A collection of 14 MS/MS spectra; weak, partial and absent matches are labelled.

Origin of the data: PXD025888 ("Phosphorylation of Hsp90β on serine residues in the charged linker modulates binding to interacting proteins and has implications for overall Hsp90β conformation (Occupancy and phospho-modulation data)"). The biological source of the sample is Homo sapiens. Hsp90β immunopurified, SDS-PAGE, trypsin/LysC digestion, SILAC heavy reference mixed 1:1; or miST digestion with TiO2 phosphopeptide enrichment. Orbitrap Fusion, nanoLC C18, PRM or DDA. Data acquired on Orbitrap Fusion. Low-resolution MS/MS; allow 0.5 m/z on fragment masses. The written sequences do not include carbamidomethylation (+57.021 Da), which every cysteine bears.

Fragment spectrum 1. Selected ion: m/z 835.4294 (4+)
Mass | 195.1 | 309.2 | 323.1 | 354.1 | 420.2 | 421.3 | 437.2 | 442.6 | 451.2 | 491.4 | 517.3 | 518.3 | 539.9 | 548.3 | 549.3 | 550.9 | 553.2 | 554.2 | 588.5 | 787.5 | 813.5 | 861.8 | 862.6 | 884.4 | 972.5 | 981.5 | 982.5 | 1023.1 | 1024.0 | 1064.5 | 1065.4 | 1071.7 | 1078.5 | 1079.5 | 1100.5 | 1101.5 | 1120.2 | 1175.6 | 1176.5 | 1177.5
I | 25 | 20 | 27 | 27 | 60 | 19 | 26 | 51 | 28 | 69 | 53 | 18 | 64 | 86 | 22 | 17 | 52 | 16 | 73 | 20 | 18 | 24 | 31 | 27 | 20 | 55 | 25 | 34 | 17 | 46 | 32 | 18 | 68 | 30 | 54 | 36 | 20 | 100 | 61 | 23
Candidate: unassigned
Measured neutral mass: 3337.688 Da

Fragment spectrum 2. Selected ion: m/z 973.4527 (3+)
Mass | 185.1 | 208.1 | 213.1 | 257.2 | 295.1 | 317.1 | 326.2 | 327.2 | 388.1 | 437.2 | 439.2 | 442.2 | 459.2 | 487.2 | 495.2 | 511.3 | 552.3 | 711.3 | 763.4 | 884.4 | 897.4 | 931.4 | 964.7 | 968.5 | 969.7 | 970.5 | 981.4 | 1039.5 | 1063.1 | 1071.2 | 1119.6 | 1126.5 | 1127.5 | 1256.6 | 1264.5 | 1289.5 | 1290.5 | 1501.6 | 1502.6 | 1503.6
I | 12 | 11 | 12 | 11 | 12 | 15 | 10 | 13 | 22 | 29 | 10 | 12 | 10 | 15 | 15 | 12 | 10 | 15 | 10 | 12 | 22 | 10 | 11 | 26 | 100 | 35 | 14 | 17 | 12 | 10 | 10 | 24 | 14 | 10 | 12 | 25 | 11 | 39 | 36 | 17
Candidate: unidentified
Measured neutral mass: 2917.336 Da

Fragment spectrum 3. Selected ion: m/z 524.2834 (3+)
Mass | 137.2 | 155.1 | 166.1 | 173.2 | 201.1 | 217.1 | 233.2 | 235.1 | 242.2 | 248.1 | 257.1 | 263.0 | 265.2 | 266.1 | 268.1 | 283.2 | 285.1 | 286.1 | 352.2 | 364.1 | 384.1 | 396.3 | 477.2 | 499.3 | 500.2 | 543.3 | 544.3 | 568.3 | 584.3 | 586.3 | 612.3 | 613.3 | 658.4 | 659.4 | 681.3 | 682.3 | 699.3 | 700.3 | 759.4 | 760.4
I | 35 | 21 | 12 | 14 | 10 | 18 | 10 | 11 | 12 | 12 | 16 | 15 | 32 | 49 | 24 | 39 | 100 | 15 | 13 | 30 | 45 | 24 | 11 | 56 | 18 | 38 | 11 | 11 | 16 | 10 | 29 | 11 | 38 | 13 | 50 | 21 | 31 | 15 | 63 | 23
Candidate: FHVDISLTDFIQK[+8.0142] (prob. 0.99)
Chemical formula: C67[13C]6H111N15[15N]2O21
Calculated mass: 1569.8282 Da
Mass error: +0.1 ppm
Organism: Homo sapiens
Measured neutral mass: 1569.828 Da
Peaks accounted for:
y1-H2O 137.2
y1 155.1
a2 257.1
y2-H2O 265.2
y2-NH3 266.1
y2 283.2
b2 285.1
b3 384.1
y3 396.3
b4 499.3
b4 13C 500.2
y4 543.3
y4 13C 544.3
a5 584.3
b5 612.3
b5 13C 613.3
y5 658.4
y5 13C 659.4
b6 699.3
b6 13C 700.3
y6 759.4
y6 13C 760.4

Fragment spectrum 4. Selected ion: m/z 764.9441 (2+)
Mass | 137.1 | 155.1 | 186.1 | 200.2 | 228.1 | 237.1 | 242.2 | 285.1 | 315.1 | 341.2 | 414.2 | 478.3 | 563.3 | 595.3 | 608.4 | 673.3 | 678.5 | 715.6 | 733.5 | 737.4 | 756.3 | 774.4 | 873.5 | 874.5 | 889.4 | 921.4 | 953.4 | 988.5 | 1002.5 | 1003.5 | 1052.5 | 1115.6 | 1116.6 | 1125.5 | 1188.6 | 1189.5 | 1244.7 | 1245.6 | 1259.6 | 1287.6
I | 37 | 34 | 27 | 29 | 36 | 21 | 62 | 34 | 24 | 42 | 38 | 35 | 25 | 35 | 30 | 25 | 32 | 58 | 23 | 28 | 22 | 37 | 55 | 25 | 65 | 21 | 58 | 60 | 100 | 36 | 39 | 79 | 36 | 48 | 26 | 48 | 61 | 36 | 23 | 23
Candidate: VGQEIEVR[+10.0083]PGIVSK[+8.0142] (prob. 0.99)
Chemical formula: C54[13C]12H115N13[15N]6O21
Calculated mass: 1527.8740 Da
Mass error: -0.2 ppm
Organism: Homo sapiens
Measured neutral mass: 1527.874 Da
Peaks accounted for:
y1-H2O 137.1
y1 155.1
y2 242.2
b3 285.1
y3 341.2
b4 414.2
y6 608.4
y13++ 715.6
b7-H2O 737.4
y7 774.4
y8 873.5
y8 13C 874.5
b8 921.4
y9 1002.5
y9 13C 1003.5
y10 1115.6
y10 13C 1116.6
b11 1188.6
y11 1244.7
y11 13C 1245.6
a12 1259.6
b12 1287.6

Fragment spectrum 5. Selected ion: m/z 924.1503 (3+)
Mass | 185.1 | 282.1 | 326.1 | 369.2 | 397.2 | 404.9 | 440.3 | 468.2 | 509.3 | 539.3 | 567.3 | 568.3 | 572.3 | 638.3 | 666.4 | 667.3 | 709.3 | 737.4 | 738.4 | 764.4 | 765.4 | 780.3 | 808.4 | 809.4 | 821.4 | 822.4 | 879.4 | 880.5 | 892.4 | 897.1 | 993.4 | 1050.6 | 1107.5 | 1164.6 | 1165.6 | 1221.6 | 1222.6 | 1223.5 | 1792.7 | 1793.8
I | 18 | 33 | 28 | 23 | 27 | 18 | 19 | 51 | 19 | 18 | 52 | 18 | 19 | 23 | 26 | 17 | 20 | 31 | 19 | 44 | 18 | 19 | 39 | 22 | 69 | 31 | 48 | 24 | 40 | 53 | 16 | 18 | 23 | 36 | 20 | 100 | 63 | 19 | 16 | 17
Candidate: PVEAAVVAAAVPSSGSGVGGGGTAGPGTGGLPR[+10.0083] (prob. 0.99)
Chemical formula: C111[13C]6H194N32[15N]4O41
Calculated mass: 2769.4285 Da
Mass error: +0.2 ppm
Organism: Homo sapiens
Measured neutral mass: 2769.429 Da
Peaks accounted for:
y1 185.1
y2 282.1
b3 326.1
a4 or b8++ 369.2
b4 397.2
b9++ 404.9
b10++ or a5 440.3
b5 468.2
y5 509.3
a6 539.3
b6 567.3
b6 13C 568.3
a7 638.3
b7 666.4
y7 667.3
a8 709.3
b8 737.4
b8 13C 738.4
y8 764.4
y8 13C 765.4
b9 808.4
b9 13C 809.4
y9 821.4
y9 13C 822.4
b10 879.4
b10 13C 880.5
y10 892.4
y22++ 897.1
y11 993.4
y12 1050.6
y13 1107.5
y14 1164.6
y14 13C 1165.6
y15 1221.6
y15 13C 1222.6
y22 1792.7
y22 13C 1793.8

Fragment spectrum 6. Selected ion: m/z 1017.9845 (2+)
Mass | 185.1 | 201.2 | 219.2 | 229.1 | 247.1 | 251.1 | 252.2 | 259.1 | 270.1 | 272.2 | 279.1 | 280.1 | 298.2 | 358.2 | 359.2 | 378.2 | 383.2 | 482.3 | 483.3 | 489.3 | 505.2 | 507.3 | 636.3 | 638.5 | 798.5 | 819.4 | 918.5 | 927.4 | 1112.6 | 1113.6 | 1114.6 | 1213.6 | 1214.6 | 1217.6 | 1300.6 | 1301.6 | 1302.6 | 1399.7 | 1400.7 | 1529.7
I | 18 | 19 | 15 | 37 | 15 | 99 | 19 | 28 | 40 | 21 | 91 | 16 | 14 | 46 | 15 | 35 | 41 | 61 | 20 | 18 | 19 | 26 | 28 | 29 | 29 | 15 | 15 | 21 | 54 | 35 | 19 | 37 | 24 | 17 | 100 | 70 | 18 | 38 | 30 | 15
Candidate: MFVEEVSTGQECGVVLDK[+8.0142] (prob. 0.99)
Chemical formula: C80[13C]6H139N19[15N]2O31S2
Calculated mass: 2033.9529 Da
Mass error: +0.7 ppm
Organism: Homo sapiens
Measured neutral mass: 2033.954 Da
Peaks accounted for:
a2 251.1
y2 270.1
b2 279.1
b3 378.2
y3 383.2
y4 482.3
y4 13C 483.3
b4-H2O 489.3
b4 507.3
b5 636.3
y6 638.5
y7 798.5
y8 927.4
y10 1112.6
y10 13C 1113.6
y11 1213.6
y11 13C 1214.6
y12 1300.6
y12 13C 1301.6
y13 1399.7
y13 13C 1400.7

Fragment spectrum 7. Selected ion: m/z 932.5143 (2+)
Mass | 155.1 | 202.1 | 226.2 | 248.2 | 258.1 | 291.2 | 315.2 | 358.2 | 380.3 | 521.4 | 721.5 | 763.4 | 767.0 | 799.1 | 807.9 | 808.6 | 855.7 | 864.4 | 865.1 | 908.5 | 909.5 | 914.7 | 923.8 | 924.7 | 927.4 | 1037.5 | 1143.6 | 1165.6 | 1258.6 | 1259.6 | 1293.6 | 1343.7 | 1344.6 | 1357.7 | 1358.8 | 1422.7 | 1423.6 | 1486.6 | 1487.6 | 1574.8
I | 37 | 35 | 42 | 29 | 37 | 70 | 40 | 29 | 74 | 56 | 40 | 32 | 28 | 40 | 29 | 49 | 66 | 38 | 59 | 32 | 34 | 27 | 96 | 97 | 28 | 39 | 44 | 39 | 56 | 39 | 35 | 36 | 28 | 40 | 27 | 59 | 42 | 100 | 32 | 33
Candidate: K[+8.0142]IEQVDK[+8.0142]EDEITEK[+8.0142]K[+8.0142] (prob. 0.99)
Chemical formula: C54[13C]24H134N12[15N]8O30
Calculated mass: 1863.0143 Da
Mass error: -0.1 ppm
Organism: Homo sapiens
Measured neutral mass: 1863.014 Da
Peaks accounted for:
y1 155.1
y2 291.2
y4 521.4
b6 721.5
y6 763.4
y13++ 807.9
y14++ 864.4
precursor-H2O++ 923.8
y9 1143.6
y10 1258.6
y10 13C 1259.6
b11 1343.7
b11 13C 1344.6
y11 1357.7
y11 13C 1358.8

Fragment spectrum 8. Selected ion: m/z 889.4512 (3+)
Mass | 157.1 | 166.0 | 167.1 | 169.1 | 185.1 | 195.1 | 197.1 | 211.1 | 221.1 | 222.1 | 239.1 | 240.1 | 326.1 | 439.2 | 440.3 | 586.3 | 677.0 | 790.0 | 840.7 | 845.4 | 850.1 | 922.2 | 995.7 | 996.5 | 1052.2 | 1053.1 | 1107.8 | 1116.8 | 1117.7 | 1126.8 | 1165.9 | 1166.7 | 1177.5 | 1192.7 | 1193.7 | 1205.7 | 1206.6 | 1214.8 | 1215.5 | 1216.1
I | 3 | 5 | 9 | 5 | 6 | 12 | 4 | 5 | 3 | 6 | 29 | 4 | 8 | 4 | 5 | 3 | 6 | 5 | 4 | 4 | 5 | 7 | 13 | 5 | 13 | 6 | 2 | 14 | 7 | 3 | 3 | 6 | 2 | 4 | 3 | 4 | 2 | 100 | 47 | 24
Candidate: THPVEIFYTPEPER[+10.0083]DYLEAAIR[+10.0083] (prob. 0.99)
Chemical formula: C109[13C]12H180N22[15N]8O37
Calculated mass: 2665.3291 Da
Mass error: +1.0 ppm
Organism: Homo sapiens
Measured neutral mass: 2665.332 Da
Peaks accounted for:
y1-H2O 167.1
y1 185.1
a2 211.1
b2 239.1
y4 440.3
y11++ 677.0
y13++ 790.0
y14++ 840.7
y7 845.4
y15++ 922.2
y16++ 995.7
y17++ 1052.2
y18++ 1116.8
y9 1126.8
y20-H2O++ 1205.7
y20++ 1214.8

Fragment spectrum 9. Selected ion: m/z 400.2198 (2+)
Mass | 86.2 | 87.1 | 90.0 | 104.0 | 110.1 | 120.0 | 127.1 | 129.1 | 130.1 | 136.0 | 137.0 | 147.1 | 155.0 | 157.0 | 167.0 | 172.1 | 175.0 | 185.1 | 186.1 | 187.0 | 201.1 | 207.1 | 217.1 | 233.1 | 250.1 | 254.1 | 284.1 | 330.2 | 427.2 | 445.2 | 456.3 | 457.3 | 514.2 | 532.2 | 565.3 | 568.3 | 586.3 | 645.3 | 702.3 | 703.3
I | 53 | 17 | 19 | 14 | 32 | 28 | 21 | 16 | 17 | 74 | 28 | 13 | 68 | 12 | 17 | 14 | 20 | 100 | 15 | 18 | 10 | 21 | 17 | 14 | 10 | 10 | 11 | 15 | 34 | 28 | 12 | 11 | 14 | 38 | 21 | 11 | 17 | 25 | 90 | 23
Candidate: PGLSPYR[+10.0083] (prob. 0.99)
Chemical formula: C30[13C]6H56N6[15N]4O10
Calculated mass: 798.4264 Da
Mass error: -1.6 ppm
Organism: Homo sapiens
Measured neutral mass: 798.425 Da
Peaks accounted for:
immonium L/I 86.2
a2 127.1
immonium Y 136.0
b2 155.0
y1-H2O 167.0
y1 185.1
b3-H2O 250.1
y2-H2O 330.2
y3-H2O 427.2
y3 445.2
y4-H2O 514.2
y4 532.2
y5 645.3
y6 702.3
y6 13C 703.3

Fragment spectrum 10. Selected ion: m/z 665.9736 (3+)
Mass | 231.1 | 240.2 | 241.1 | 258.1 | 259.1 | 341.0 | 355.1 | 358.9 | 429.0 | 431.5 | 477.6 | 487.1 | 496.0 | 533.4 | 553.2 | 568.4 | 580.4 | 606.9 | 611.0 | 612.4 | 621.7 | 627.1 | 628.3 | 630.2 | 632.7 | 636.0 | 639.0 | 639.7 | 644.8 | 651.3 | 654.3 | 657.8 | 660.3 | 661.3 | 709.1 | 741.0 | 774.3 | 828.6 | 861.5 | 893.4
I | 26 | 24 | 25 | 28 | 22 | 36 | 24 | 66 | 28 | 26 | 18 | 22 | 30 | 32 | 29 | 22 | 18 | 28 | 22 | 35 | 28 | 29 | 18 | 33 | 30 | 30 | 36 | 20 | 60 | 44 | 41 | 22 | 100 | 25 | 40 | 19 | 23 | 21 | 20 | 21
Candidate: unidentified
Measured neutral mass: 1994.899 Da

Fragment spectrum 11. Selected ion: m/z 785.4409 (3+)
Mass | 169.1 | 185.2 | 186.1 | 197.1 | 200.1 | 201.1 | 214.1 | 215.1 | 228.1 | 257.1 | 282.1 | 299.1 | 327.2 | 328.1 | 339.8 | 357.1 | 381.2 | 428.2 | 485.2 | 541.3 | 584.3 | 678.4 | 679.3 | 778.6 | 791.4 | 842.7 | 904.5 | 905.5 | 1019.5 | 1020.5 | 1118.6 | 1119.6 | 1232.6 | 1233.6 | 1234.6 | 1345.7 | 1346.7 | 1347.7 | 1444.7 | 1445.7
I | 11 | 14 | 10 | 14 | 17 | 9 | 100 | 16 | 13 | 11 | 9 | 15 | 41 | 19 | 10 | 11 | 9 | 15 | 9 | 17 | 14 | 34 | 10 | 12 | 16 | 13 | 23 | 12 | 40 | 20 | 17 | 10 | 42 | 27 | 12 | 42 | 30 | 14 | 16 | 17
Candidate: VNIVDLQQVINVDLIHIENR[+10.0083] (prob. 0.99)
Chemical formula: C97[13C]6H174N26[15N]4O32
Calculated mass: 2353.2993 Da
Mass error: +0.7 ppm
Organism: Homo sapiens
Measured neutral mass: 2353.301 Da
Peaks accounted for:
y1 185.2
b2-NH3 197.1
b2 214.1
y2-NH3 282.1
y2 299.1
b3 327.2
y5++ 339.8
y3 428.2
y4 or b5 541.3
y5 678.4
y5 13C 679.3
y6 791.4
y7 904.5
y7 13C 905.5
y8 1019.5
y8 13C 1020.5
y9 1118.6
y9 13C 1119.6
y10 1232.6
y10 13C 1233.6
y11 1345.7
y11 13C 1346.7
y12 1444.7
y12 13C 1445.7

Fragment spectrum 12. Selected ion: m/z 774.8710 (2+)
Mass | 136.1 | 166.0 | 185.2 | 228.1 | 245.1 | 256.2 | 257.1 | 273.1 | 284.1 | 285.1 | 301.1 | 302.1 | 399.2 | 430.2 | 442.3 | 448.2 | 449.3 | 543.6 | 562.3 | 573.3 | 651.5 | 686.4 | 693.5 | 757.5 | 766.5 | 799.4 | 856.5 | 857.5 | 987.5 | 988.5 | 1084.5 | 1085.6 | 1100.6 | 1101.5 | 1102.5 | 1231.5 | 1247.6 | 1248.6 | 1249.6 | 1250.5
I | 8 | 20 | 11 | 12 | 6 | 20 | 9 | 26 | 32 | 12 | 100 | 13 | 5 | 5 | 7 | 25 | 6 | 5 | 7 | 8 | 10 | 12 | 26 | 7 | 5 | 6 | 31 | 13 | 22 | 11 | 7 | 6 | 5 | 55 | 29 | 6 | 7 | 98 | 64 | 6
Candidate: YHFNMGLLMGEAR[+10.0083] (prob. 0.99)
Chemical formula: C62[13C]6H103N15[15N]4O18S2
Calculated mass: 1547.7253 Da
Mass error: +1.4 ppm
Organism: Homo sapiens
Measured neutral mass: 1547.727 Da
Peaks accounted for:
y1 185.2
y2 256.2
a2 273.1
b2 301.1
b3-H2O 430.2
y4 442.3
b3 448.2
b3 13C 449.3
b4 562.3
y5 573.3
y6 686.4
y12++ 693.5
y7 799.4
y8 856.5
y8 13C 857.5
y9 987.5
y9 13C 988.5
y10-NH3 1084.5
y10-NH3 13C 1085.6
y10 1101.5
y10 13C 1102.5
y11-NH3 1231.5
y11 1248.6
y11 13C 1249.6

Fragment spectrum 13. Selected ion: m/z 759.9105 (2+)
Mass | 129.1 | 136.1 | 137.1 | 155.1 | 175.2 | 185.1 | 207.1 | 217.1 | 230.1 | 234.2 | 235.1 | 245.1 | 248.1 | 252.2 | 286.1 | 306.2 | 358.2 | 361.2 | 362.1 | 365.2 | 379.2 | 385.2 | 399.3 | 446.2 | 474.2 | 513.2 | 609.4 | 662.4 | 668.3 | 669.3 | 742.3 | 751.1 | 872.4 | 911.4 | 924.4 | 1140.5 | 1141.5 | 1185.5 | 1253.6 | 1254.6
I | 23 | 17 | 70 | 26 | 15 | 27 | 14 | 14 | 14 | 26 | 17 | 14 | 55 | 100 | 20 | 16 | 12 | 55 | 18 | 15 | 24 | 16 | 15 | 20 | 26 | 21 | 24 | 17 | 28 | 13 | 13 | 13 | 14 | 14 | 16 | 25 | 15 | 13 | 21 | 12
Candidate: EK[+8.0142]IDNSNTPFLPK[+8.0142] (prob. 0.99)
Chemical formula: C55[13C]12H107N13[15N]4O22
Calculated mass: 1517.8061 Da
Mass error: +0.3 ppm
Organism: Homo sapiens
Measured neutral mass: 1517.806 Da
Peaks accounted for:
y1-H2O 137.1
y1 155.1
y2-H2O 234.2
b2-H2O 248.1
y2 252.2
b3-H2O 361.2
b3-H2O 13C 362.1
y3 365.2
b3 379.2
y9++ 513.2
y5 609.4
precursor-H2O++ 751.1
y8 911.4
y10 1140.5
y10 13C 1141.5
y11 1253.6
y11 13C 1254.6

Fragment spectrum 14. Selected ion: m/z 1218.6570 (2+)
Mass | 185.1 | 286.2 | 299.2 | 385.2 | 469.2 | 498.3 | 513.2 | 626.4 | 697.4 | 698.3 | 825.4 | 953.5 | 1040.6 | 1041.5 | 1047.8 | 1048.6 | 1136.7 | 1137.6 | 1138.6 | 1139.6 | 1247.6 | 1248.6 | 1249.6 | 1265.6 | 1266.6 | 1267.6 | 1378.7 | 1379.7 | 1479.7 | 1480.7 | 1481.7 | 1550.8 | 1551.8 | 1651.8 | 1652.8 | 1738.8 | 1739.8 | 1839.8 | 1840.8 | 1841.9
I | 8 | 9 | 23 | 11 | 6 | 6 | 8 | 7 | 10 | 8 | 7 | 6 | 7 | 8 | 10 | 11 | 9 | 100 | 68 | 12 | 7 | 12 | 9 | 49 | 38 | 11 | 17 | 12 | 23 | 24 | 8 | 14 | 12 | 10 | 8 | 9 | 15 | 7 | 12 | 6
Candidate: GLQLGQTSTATIQPSQQAQIVTR[+10.0083] (prob. 0.99)
Chemical formula: C96[13C]6H176N28[15N]4O36
Calculated mass: 2435.3008 Da
Mass error: -0.5 ppm
Organism: Homo sapiens
Measured neutral mass: 2435.299 Da
Peaks accounted for:
y1 185.1
y2 286.2
b3 299.2
y3 385.2
b5 469.2
y4 498.3
y5 626.4
y6 697.4
b7 698.3
y7 825.4
y8 953.5
b11-NH3 1041.5
y10 1137.6
y10 13C 1138.6
y11-H2O 1247.6
y11-NH3 1248.6
y11-NH3 13C 1249.6
y11 1265.6
y11 13C 1266.6
y12 1378.7
y13 1479.7
y13 13C 1480.7
y14 1550.8
y14 13C 1551.8
y15 1651.8
y15 13C 1652.8
y16 1738.8
b17 1739.8
y17 1839.8